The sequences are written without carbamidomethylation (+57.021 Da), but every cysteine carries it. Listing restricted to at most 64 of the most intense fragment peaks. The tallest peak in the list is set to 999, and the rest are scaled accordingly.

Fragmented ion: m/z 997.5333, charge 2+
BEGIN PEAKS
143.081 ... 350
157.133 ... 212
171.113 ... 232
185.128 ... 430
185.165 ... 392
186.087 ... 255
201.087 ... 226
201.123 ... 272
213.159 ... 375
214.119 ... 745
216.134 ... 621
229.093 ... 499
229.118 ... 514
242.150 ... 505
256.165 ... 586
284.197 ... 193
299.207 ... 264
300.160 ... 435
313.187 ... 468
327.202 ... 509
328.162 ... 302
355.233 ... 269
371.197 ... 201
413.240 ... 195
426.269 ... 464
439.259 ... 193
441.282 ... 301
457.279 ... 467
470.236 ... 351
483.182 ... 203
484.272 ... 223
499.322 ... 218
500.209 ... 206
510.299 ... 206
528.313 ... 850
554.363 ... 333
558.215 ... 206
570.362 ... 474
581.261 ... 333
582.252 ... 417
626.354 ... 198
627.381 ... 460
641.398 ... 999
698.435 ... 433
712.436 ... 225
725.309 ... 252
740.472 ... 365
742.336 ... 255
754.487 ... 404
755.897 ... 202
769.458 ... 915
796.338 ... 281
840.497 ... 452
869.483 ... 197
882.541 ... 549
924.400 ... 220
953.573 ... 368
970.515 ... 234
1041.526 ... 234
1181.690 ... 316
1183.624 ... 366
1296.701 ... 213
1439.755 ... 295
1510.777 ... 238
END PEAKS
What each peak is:
| m/z | ion |
|---|---|
| 216.134 | y(2) +S(-18.01)K |
| 457.279 | y(5) +GAL |
| 528.313 | y(6) +A |
| 641.398 | y(7) +L |
| 970.515 | y(10) +VDD |
| 171.113 | b(2) +VA |
| 242.150 | b(3) +A |
| 313.187 | b(4) +A |
| 426.269 | b(5) +L |
| 510.299 | y(6)-H2O |
| 214.119 | int(AAA) |
| 256.165 | int(AAL) |
| 284.197 | int(ALV) |
| 327.202 | int(AAAL) |
| 328.162 | int(NNV) |
| 355.233 | int(AALV) |
| 413.240 | int(ALVE) |
Leading candidate: VAAALVEAANNVDDLAGALS(-18.01)K
Confidence: long shot
Runners-up: nothing close
Neutral mass: 1993.052 Da

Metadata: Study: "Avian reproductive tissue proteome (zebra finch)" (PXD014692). This sample is of Taeniopygia guttata origin. Sample details: run type: fraction series; extract: RIPA buffer protein extract, SDS-PAGE in-gel tryptic digest. The enzyme used for digestion was trypsin. MS2 spectra: HCD, acquired on Q Exactive.